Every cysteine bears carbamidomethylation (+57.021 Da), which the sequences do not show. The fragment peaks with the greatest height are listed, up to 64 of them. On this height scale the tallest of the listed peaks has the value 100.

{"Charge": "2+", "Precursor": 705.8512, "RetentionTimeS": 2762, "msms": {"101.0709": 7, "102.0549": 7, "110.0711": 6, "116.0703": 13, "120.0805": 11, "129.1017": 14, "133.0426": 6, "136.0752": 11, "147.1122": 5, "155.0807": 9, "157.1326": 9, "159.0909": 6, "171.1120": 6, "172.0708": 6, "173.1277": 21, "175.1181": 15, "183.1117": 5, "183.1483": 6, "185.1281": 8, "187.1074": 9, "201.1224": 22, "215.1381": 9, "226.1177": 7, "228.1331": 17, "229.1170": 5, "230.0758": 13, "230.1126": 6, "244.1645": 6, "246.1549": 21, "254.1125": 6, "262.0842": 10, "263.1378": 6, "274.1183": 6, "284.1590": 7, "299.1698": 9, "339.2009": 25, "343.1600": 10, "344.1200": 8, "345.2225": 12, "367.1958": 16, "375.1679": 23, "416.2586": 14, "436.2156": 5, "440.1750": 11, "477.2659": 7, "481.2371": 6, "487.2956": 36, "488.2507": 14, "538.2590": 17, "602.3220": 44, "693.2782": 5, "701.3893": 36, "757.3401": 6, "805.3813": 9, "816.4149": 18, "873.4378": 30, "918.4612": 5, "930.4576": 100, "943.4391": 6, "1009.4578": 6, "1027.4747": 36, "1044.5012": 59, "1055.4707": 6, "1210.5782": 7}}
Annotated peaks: y1 +R (175.12), y2 +A (246.15), y3 +V (345.22), y4 +A (416.26), y5 +A (487.30), y6 +D (602.32), y7 +V (701.39), y8 +D (816.41), y9 +G (873.44), y10 +G (930.46), y11 +N (1044.50), b3 +[Gln->pyro-Glu]-QAA (254.11), b4 +L (367.20), b5 +N (481.24), b6 +G (538.26), y11-NH3 (1027.47), b8-NH3 (693.28), a2 (155.08), a3 (226.12), a4 (339.20), internal AL-CO (157.13), internal AV (171.11), internal NG (172.07), internal AL (185.13), internal LN (228.13), internal GGD (230.08), internal ALN (299.17), internal NGGD (344.12), imm(Q) (101.07)
Ranked matches:
- [Gln->pyro-Glu]-QAALNGGDVDAAVAR: 0.99
Modifications: cyclisation to pyroglutamate on the N-terminus
Formula: C58H95N19O22
Error: -1.5 ppm
Matched intensity: 65%
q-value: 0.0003
Measured neutral mass: 1409.688 Da

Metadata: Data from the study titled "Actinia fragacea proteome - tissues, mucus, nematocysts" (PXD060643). The sample derives from Actinia fragacea. Recorded for this sample: extract: SDT buffer protein extract, trypsin digest. The digesting enzyme was trypsin. Spectra were acquired on Q Exactive HF.